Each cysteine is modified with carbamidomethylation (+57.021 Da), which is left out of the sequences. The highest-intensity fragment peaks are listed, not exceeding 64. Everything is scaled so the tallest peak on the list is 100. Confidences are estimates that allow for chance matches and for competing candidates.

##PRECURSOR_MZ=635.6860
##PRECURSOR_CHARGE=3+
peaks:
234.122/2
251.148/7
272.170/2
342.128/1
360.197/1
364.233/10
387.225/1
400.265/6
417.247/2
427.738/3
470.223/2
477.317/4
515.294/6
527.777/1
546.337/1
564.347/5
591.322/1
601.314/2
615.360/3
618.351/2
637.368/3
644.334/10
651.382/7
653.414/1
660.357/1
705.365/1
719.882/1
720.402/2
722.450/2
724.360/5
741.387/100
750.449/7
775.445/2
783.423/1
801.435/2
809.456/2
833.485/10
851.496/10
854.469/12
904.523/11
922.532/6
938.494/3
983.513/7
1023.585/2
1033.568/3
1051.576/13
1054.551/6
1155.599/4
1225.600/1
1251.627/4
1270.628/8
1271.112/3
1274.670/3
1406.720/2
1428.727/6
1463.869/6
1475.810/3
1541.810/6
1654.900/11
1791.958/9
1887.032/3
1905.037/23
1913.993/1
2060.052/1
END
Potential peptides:
#1 LHLLSSVTAELPEDKPR 0.99
Mods: none; Calculated monoisotopic mass: 1904.0367 Da; Precursor mass error: -0.3 ppm; Matched intensity: 83%; Backbone bonds with an ion: 15 of 16; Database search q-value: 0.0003; Species: Mus musculus; Precursor neutral mass: 1904.036 Da; Order not shown by the fragments: P16-R17
Assignments:
| m/z | ion |
|---|---|
| 272.170 | y2 |
| 400.265 | y3 |
| 515.294 | y4 |
| 644.334 | y5 |
| 741.387 | y6 |
| 854.469 | y7 |
| 427.738 | y7^2+ |
| 983.513 | y8 |
| 1054.551 | y9 |
| 527.777 | y9^2+ |
| 1155.599 | y10 |
| 1428.727 | y13 |
| 1541.810 | y14 |
| 1654.900 | y15 |
| 1791.958 | y16 |
| 251.148 | b2 |
| 364.233 | b3 |
| 477.317 | b4 |
| 564.347 | b5 |
| 651.382 | b6 |
| 750.449 | b7 |
| 851.496 | b8 |
| 922.532 | b9 |
| 1051.576 | b10 |
| 724.360 | y6-17 |
| 546.337 | b5-18 |
| 833.485 | b8-18 |
| 417.247 | b8-18^2+ |
| 904.523 | b9-18 |
| 1033.568 | b10-18 |
| 722.450 | a7 |
| 1023.585 | a10 |
| 1905.037 | parent |
| 342.128 | internal-PED |
| 387.225 | internal-LSSV |
| 470.223 | internal-PEDK |

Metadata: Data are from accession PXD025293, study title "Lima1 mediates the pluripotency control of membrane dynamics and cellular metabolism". The sample analysed here came from Mus musculus. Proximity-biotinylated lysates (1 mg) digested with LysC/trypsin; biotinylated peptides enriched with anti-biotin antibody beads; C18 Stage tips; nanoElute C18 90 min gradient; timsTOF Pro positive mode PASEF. The protease here was trypsin. The experiment used timsTOF Pro as its mass spectrometer. Where isotope peaks gave a fragment's charge, it was converted to its singly charged m/z.